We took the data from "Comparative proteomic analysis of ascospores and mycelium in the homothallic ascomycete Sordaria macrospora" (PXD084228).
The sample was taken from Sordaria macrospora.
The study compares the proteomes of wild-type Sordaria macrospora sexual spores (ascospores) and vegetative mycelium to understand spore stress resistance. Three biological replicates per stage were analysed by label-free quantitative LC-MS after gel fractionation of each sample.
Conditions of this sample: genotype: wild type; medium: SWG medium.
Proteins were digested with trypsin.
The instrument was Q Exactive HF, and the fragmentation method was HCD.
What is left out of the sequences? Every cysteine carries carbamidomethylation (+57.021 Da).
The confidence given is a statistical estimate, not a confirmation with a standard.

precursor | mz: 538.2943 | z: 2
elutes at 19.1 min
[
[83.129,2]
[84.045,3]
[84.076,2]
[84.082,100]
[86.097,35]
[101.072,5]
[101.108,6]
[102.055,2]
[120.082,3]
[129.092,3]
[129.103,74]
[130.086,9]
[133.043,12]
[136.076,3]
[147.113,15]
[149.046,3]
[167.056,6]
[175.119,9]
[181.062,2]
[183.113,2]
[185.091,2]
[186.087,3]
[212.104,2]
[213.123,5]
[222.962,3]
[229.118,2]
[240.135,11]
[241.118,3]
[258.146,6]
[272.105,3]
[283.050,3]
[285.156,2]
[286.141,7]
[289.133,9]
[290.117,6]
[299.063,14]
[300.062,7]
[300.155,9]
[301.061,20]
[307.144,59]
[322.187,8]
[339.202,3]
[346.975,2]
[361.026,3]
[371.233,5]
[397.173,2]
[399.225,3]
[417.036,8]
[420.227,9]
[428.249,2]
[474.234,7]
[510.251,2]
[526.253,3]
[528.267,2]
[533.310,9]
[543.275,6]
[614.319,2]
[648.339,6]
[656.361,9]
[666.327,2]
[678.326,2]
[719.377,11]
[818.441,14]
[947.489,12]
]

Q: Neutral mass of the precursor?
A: The value is 1074.574 Da, the product of (m/z − 1.00728) and 2.

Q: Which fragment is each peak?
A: {"imm. E-H2O": 84.045, "imm. K-NH3": 84.082, "imm. L/I": 86.097, "a_1": 101.108, "imm. E": 102.055, "y_1-H2O": 129.103, "y_1-NH3": 130.086, "imm. C(cam)": 133.043, "y_1": 147.113, "b_2-H2O": 240.135, "b_2-NH3": 241.118, "b_2": 258.146, "VAD internal": 286.141, "y_2-H2O": 289.133, "y_2-NH3": 290.117, "EVA internal": 300.155, "y_2": 307.144, "b_3-H2O": 339.202, "VADL internal": 399.225, "y_3": 420.227, "b_4": 428.249, "b_5-NH3": 526.253, "y_4": 533.310, "b_5": 543.275, "y_5": 648.339, "b_6": 656.361, "y_6": 719.377, "y_7": 818.441, "y_8": 947.489}

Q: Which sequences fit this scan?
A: KEVADLICK
ID confidence: confident, 99%

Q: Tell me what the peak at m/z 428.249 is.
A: The peak at m/z 428.249 is the ion b_4, which here means the first 4 residues (KEVA), charge 1+.

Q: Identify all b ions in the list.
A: b2, b4, b5 and b6.

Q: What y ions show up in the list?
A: y1, y2, y3, y4, y5, y6, y7 and y8.

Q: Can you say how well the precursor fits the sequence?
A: The m/z should be 538.2944 in theory, so the error is -0.3 ppm.